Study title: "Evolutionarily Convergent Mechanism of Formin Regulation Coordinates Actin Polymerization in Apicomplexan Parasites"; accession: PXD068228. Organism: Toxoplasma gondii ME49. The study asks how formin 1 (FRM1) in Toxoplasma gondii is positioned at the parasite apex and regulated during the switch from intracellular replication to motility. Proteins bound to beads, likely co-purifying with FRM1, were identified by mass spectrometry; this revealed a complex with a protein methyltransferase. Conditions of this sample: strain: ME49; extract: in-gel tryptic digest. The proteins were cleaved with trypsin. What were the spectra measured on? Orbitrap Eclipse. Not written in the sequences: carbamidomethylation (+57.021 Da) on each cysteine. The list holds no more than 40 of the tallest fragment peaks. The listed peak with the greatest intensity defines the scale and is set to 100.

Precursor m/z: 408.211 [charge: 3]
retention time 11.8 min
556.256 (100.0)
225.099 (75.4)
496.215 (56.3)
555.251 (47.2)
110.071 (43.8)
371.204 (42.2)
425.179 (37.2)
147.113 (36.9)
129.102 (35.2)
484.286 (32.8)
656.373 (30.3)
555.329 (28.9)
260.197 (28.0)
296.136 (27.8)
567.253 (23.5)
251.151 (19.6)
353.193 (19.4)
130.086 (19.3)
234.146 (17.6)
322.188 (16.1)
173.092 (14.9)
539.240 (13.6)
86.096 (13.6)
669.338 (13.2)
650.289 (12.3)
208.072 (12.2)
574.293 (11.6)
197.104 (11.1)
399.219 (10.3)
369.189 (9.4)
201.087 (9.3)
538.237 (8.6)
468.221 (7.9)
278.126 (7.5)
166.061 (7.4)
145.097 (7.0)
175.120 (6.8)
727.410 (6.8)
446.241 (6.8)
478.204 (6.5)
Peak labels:
225.099,b2
496.215,b5
110.071,immonium H
371.204,y3
425.179,b4
147.113,y1
129.102,y1-18
484.286,y4
656.373,y6
555.329,y5
296.136,b3
567.253,b6
251.151,int(LH)
353.193,y3-18
130.086,y1-17
234.146,y2
322.188,int(ALH)
173.092,int(AT)
86.096,immonium L/I
650.289,b7-18
197.104,a2
201.087,int(AE)
468.221,a5
278.126,b3-18
145.097,int(AT-28)
727.410,y7
478.204,b5-18
Leading candidate: SHAEAATALHSK (prob. 99%)
PTMs: none | Calculated monoisotopic mass: 1221.6102 Da | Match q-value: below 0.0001 | From protein: Emp24/gp25L/p24 family protein (TGME49_310750, A0A125YIQ0) | Location: 557-568 | Protein's organism: Toxoplasma gondii | Neutral mass: 1221.611 Da | Order taken from the database: S1-H2